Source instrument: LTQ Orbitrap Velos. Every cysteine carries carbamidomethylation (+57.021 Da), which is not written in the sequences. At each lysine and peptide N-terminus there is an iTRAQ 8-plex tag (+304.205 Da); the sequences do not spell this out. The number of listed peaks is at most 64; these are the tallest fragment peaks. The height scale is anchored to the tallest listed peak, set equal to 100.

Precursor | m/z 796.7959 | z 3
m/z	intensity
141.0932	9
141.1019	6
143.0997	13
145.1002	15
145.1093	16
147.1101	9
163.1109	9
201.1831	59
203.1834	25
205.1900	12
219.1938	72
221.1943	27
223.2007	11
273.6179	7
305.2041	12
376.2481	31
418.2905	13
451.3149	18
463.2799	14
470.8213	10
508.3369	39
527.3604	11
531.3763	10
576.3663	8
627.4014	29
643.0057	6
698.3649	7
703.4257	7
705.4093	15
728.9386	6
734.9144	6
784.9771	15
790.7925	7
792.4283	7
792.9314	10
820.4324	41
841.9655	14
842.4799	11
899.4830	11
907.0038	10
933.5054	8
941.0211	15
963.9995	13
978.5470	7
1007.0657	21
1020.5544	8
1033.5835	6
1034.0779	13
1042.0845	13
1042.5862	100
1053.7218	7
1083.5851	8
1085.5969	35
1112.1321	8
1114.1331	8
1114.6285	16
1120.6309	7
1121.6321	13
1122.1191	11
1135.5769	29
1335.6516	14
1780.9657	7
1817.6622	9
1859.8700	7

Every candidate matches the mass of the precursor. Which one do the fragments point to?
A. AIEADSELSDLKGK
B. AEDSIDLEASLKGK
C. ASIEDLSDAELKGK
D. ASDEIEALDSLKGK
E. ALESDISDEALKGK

C, which is ASIEDLSDAELKGK.

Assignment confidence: 99%
Ions assigned:
m/z 376.25: b1
m/z 451.31: y1
m/z 463.28: b2
m/z 470.82: y3^2
m/z 508.34: y2
m/z 527.36: y4^2
m/z 576.37: b3
m/z 627.40: y6^2
m/z 705.41: b4
m/z 784.98: y9^2
m/z 790.79: parent-H2O^3
m/z 792.43: a5
m/z 820.43: b5
m/z 842.48: y10^2
m/z 907.00: y11^2
m/z 933.51: b6
m/z 941.02: b12^2
m/z 1007.07: y13^2
m/z 1020.55: b7
m/z 1053.72: y4
m/z 1135.58: b8
m/z 1335.65: b10